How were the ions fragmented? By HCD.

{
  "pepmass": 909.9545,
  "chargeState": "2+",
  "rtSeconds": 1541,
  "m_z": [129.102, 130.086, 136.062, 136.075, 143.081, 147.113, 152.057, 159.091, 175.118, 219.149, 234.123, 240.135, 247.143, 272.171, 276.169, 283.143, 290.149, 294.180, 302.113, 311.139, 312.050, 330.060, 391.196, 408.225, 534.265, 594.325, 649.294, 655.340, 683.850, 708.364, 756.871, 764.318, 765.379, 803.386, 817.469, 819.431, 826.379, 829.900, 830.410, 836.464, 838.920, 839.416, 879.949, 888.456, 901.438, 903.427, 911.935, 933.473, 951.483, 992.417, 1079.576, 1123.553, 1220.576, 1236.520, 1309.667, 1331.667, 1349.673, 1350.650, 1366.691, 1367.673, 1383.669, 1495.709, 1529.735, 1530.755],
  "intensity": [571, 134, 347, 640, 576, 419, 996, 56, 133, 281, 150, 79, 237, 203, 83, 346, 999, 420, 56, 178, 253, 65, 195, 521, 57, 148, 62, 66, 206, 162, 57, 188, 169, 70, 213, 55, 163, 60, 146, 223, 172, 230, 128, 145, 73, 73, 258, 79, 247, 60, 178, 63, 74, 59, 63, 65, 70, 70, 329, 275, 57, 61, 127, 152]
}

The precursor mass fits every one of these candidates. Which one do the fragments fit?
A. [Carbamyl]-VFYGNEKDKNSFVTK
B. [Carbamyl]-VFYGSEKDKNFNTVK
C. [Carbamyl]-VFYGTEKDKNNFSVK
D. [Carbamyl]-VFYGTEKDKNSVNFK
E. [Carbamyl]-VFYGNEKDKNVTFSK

[Carbamyl]-VFYGTEKDKNSVNFK, candidate D. The matched b and y ions number 10 for A, 10 for B, 15 for C, 17 for D and 10 for E.

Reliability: 99%
Peak identities: y1-H2O (129.102), y1-NH3 (130.086), imm. Y (136.075), b1 (143.081), y1 (147.113), y2-H2O (276.169), FY-CO internal (283.143), b2 (290.149), y2 (294.180), FY internal (311.139), y3-NH3 (391.196), y3 (408.225), y5 (594.325), y11++ (655.340), y12++ (683.850), y6 (708.364), y13-NH3++ (756.871), y13++ (765.379), y7-NH3 (819.431), y14-H2O++ (829.900), y14-NH3++ (830.410), y7 (836.464), y14++ (838.920), y14++ isotope (839.416), prec-NH3++ (901.438), y8-H2O (933.473), y8 (951.483), y9 (1079.576), y11 (1309.667), y12-NH3 (1349.673), y12 (1366.691), y13 (1529.735)